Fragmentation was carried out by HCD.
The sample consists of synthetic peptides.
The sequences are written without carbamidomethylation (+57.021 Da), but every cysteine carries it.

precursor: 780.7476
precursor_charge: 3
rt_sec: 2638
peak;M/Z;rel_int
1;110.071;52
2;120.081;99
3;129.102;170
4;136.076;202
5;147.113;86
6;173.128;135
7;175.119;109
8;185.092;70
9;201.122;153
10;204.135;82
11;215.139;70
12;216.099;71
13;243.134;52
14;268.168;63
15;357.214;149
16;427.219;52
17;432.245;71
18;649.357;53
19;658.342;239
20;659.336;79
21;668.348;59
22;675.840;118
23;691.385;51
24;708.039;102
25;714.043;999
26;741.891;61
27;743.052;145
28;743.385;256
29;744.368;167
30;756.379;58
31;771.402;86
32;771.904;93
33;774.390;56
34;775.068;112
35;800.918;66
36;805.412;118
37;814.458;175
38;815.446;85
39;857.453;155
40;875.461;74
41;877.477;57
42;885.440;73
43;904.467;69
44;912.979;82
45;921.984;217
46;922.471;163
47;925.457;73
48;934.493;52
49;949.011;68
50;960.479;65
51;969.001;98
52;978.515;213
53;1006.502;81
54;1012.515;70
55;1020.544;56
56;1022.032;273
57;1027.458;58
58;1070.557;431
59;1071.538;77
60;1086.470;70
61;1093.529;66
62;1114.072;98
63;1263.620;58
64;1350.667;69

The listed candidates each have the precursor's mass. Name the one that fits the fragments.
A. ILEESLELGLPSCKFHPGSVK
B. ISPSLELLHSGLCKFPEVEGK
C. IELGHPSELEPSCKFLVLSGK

Answer: B

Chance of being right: 0.99
Assigned peaks:
110.071 → H immonium
120.081 → F immonium
129.102 → y1-H2O
147.113 → y1
173.128 → a2
185.092 → internal SP
201.122 → b2
204.135 → y2
215.139 → internal LE-CO
243.134 → internal LE
427.219 → internal PSLE
432.245 → y4
658.342 → y6
675.840 → y12^2
714.043 → y19^3
743.052 → y20^3
743.385 → y20^3+i
744.368 → y13^2
775.068 → precursor-NH3^3
800.918 → y14^2
805.412 → y7
857.453 → y15^2
912.979 → y16-H2O^2
921.984 → y16^2
978.515 → y17^2
1022.032 → y18^2
1070.557 → y19^2
1093.529 → y9
1114.072 → y20^2
1350.667 → y12